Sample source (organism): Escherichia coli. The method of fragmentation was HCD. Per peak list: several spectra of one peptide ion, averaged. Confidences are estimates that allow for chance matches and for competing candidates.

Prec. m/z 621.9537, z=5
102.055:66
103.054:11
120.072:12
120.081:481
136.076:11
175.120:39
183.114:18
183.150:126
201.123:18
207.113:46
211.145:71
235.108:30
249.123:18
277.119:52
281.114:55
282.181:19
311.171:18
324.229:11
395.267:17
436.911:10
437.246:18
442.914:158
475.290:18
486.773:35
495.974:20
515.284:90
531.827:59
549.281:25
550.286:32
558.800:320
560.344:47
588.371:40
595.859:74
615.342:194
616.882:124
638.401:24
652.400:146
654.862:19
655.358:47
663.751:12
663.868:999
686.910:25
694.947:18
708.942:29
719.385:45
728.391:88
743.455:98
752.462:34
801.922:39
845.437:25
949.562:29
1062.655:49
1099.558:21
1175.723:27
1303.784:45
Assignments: 175.120 (y1) | 549.281 (y4) | 486.773 (y8++) | 515.284 (y9++) | 558.800 (y10++) | 615.342 (y11++) | 663.868 (y12++) | 442.914 (y12+++) | 728.391 (y13++) | 801.922 (y14++) | 845.437 (y15++) | 211.145 (b2) | 324.229 (b3) | 395.267 (b4) | 949.562 (b9) | 475.290 (b9++) | 1062.655 (b10) | 531.827 (b10++) | 588.371 (b11++) | 616.882 (b12++) | 1303.784 (b13) | 652.400 (b13++) | 708.942 (b14++) | 752.462 (b15++) | 1099.558 (y10-NH3) | 550.286 (y10-NH3++) | 654.862 (y12-H2O++) | 655.358 (y12-NH3++) | 719.385 (y13-H2O++) | 743.455 (b15-H2O++) | 183.150 (a2) | 183.114 (internal LS-H2O) | 201.123 (internal LS) | 207.113 (internal SF-CO) | 235.108 (internal SF) | 249.123 (internal FE-CO) | 277.119 (internal FE) | 282.181 (internal PLA) | 102.055 (immonium E) | 120.081 (immonium F) | 136.076 (immonium Y)
Proposed peptides:
* LPLALRPGMLIGALSFEPLSGPAVRPYNR: 99%
PTMs: none | Molecular formula: C143H233N39O36S | Monoisotopic mass: 3104.7321 Da | Taxon: Escherichia coli